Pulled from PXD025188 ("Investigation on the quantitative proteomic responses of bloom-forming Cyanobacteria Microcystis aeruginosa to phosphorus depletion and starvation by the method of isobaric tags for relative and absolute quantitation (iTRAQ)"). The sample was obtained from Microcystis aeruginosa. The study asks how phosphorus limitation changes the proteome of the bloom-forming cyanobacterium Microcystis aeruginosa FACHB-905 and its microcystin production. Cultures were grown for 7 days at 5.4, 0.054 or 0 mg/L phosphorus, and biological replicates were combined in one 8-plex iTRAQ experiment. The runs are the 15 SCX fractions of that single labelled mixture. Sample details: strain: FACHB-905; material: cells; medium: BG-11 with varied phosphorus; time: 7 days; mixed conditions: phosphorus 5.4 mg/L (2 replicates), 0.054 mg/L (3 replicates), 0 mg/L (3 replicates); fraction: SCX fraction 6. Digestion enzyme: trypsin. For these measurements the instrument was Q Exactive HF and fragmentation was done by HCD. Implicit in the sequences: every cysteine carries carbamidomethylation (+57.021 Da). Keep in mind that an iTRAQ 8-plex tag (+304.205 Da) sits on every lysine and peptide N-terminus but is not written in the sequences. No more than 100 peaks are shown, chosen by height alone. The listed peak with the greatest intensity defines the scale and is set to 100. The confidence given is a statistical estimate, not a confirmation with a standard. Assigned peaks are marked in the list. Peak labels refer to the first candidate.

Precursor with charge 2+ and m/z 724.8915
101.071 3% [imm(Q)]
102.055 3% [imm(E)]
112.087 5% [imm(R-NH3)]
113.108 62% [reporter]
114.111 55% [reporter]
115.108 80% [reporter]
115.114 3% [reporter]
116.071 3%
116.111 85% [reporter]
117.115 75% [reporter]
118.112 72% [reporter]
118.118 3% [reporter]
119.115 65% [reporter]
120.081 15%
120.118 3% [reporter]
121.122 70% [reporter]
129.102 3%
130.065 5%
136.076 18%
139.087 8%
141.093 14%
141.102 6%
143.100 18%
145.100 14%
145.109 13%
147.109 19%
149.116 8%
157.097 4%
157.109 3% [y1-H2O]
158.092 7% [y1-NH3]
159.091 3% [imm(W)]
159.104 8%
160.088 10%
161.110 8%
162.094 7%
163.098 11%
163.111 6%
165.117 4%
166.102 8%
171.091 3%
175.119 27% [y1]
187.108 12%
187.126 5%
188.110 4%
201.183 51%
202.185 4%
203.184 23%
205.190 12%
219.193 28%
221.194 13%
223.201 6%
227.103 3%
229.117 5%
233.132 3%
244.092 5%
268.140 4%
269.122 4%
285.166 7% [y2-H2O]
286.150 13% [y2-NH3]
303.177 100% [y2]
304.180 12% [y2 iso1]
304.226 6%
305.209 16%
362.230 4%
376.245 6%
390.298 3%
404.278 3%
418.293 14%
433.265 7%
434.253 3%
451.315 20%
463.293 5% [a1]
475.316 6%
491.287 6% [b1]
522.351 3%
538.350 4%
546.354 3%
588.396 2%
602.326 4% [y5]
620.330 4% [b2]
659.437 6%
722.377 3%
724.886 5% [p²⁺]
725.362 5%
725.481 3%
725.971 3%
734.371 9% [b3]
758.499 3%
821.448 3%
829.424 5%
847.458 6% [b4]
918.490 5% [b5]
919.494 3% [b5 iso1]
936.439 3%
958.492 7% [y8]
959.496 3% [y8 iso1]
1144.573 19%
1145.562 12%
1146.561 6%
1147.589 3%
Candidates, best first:
1) WENLAIDQR: 99%
Modified residues: only the fixed ones
Chemical formula: C57[13C]7H101N18[15N]O19
Mass error: -2.9 ppm
Bond coverage: 7 of 8
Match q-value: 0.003
Protein: Thylakoid membrane protein (MAE_26040, B0JIC8)
Taxon: Microcystis aeruginosa